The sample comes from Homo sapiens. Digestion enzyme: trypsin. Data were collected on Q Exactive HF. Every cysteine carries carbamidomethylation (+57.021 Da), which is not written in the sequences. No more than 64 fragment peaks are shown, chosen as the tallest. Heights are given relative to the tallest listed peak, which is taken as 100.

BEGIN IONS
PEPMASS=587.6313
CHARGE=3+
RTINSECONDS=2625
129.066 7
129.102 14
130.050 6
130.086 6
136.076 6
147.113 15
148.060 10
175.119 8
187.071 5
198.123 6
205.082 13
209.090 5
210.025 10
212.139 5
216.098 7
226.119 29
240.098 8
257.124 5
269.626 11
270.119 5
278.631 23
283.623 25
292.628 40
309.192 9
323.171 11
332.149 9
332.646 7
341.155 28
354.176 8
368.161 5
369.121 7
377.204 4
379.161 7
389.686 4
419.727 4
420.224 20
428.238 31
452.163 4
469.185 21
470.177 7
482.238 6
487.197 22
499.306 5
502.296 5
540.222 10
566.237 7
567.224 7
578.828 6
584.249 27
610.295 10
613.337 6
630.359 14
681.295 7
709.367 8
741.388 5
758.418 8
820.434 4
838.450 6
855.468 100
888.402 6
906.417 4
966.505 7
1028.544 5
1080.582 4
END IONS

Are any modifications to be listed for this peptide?
None to report.

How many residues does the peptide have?
A total of 15 residues.

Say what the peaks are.
855.468,y7
428.238,y7++
226.119,b2
584.249,b5
487.197,b4
469.185,b4-H2O
420.224,int(PPPQ)
147.113,y1
630.359,y5
129.102,y1-H2O
323.171,int(PPQ)
610.295,int(PQQQQ)
709.367,int(PQQQQV)
354.176,int(QPQ)
758.418,y6
369.121,b3-NH3
567.224,b5-NH3
566.237,b5-H2O
966.505,y8-NH3
130.086,y1-NH3
888.402,b8-H2O
482.238,int(QPQQ)
198.123,a2
741.388,y6-NH3
502.296,y4
209.090,b2-NH3
257.124,int(QQ)
906.417,b8
1080.582,y9
419.727,y7-NH3++

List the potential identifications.
QPCTPPPQPQQQQVK
Reliability: 99%

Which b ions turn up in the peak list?
b2, b4, b5 and b8.

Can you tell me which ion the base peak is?
Ion: y7. m/z: 855.468. Corresponds to the last 7 residues (PQQQQVK), charge 1+.

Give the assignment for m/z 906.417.
What appears at m/z 906.417 is b8, namely the first 8 residues (QPCTPPPQ), charge 1+.